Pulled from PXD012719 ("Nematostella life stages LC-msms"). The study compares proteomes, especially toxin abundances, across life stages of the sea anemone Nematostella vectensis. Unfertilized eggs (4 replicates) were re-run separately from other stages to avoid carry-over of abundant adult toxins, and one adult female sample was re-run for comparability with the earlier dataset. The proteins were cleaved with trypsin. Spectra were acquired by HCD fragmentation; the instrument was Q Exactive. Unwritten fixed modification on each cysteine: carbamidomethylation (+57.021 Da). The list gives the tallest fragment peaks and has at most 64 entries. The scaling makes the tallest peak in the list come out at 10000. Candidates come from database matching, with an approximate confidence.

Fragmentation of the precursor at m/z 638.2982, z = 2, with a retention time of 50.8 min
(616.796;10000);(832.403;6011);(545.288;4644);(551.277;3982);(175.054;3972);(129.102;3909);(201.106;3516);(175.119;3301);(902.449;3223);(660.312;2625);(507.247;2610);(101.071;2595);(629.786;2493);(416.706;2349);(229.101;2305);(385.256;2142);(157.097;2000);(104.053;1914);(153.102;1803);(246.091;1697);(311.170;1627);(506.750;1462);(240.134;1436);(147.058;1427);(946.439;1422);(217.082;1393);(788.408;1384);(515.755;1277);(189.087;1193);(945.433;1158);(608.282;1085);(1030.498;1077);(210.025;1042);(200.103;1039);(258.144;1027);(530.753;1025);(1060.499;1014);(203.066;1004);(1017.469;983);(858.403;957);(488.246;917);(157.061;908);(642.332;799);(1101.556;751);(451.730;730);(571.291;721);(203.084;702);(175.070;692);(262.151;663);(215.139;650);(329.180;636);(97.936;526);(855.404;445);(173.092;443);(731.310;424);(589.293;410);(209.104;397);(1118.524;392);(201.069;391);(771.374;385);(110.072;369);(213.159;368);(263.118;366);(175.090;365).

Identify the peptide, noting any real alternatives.
[Carbamyl]-MAQNKDCPIR - 90%

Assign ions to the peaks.
y4+ = 545.288, y9++ = 551.277, b1+ = 175.054, y1+ = 175.119, y7+ = 902.449, y5+ = 660.312, y8-NH3++ = 507.247, imm(Q) = 101.071, p-NH3++ = 629.786, y3+ = 385.256, imm(M) = 104.053, b2+ = 246.091, y8-H2O++ = 506.750, a1+ = 147.058, y6+ = 788.408, y8++ = 515.755, y8+ = 1030.498, y9+ = 1101.556, y7++ = 451.730, b6+ = 731.310, y6-NH3+ = 771.374